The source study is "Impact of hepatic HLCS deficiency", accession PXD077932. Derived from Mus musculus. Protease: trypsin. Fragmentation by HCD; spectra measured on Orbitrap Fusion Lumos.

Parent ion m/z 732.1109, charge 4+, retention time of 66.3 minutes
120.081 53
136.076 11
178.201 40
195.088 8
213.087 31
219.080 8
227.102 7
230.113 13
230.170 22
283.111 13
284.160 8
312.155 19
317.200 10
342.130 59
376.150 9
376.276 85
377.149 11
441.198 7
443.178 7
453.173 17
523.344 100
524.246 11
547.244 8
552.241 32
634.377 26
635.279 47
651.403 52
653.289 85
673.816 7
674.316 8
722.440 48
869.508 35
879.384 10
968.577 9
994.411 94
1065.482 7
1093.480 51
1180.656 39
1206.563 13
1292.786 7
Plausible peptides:
1. HGEEVTPEDVLSAAM(+15.99)YPDVFAQFK(+229.16)	secure
Elemental formula: C129[13C]4H198N29[15N]O42S; Theoretical neutral mass: 2924.4105 Da; Intensity explained: 93%; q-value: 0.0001; Observed mass: 2924.414 Da; Residues the ladder does not order: H1-G2, P7-E8, S12-Y16, P17-D18
Annotated peaks:
120.081 53 imm F
136.076 11 imm Y
178.201 40 unknown
195.088 8 b2
213.087 31 internal-PD
219.080 8 internal-AM(+15.99)
227.102 7 internal-PE
230.113 13 internal-SAA
230.170 22 cleaved tag
283.111 13 unknown
284.160 8 unknown
312.155 19 internal-PDV
317.200 10 unknown
342.130 59 internal-PED
376.150 9 internal-YPD
376.276 85 y1
377.149 11 internal-SAAM(+15.99)
441.198 7 internal-PEDV
443.178 7 internal-TPED
453.173 17 b4
523.344 100 y2
524.246 11 a5
547.244 8 b10(2+)
552.241 32 b5
634.377 26 y3-17
635.279 47 b6-18
651.403 52 y3
653.289 85 b6
673.816 7 b13-18(2+)
674.316 8 b13-18(2+) 13C
722.440 48 y4
869.508 35 y5
879.384 10 b8
968.577 9 y6
994.411 94 b9
1065.482 7 a10
1093.480 51 b10
1180.656 39 y8
1206.563 13 b11
1292.786 7 unknown